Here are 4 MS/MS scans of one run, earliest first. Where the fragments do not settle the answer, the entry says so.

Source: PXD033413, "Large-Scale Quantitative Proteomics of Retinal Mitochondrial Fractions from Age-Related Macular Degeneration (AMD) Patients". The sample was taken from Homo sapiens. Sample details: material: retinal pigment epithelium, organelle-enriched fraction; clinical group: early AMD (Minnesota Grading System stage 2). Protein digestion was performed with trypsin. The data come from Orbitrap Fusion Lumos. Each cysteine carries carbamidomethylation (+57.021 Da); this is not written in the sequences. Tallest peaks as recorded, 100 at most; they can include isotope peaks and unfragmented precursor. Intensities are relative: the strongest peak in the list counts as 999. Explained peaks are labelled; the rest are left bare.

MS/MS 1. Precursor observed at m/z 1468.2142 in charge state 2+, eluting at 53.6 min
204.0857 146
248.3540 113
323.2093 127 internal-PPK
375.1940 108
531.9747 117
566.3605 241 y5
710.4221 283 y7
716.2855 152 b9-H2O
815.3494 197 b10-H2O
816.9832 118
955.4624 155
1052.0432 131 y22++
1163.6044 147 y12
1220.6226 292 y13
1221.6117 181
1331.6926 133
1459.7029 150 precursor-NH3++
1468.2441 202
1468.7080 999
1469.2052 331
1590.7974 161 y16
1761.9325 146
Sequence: AESSSGGGTVPSSAGILEQGPSPGDGSPPKPK (possible, 60%) or something unlisted (possible, 40%)

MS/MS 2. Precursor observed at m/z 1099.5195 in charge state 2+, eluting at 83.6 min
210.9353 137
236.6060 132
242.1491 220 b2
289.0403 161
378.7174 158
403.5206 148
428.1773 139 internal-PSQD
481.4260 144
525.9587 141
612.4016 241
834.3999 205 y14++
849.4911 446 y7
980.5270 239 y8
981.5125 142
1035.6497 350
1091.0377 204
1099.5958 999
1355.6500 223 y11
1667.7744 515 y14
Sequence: QLMASPSQDMEMPLINQHK (probable, 90%)

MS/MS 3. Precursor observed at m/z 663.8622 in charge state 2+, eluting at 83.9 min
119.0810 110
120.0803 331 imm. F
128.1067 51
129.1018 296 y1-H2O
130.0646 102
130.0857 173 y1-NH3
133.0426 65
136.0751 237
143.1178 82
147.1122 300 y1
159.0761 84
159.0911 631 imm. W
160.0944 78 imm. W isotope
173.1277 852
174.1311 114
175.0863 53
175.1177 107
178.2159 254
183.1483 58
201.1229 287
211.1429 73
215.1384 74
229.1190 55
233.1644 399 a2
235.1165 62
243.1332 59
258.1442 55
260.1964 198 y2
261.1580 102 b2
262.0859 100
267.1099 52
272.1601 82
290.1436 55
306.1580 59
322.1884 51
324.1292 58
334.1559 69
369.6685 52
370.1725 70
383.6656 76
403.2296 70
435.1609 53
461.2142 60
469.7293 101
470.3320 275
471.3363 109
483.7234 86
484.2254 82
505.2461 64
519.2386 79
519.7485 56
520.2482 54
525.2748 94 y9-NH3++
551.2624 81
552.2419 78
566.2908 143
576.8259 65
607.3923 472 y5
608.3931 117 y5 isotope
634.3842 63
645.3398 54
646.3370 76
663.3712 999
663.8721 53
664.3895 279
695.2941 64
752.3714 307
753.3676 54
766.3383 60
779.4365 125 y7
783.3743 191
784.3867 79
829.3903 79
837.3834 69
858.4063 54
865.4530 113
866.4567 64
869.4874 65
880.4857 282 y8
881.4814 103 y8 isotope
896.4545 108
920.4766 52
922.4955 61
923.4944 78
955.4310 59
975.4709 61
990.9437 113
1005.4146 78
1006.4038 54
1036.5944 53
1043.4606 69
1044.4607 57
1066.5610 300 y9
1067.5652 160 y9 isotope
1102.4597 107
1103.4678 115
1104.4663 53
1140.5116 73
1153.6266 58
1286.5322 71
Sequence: LFWTGDPHLIK (confident, 99%)

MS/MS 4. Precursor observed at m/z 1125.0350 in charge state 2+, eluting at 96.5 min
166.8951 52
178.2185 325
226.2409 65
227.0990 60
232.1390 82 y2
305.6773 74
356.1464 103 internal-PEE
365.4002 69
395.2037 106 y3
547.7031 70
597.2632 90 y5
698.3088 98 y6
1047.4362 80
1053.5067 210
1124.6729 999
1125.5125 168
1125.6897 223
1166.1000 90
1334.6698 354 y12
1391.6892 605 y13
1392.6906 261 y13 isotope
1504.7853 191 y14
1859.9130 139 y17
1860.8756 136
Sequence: SNTSPEELGPLANQLTSDYGR (probable, 90%)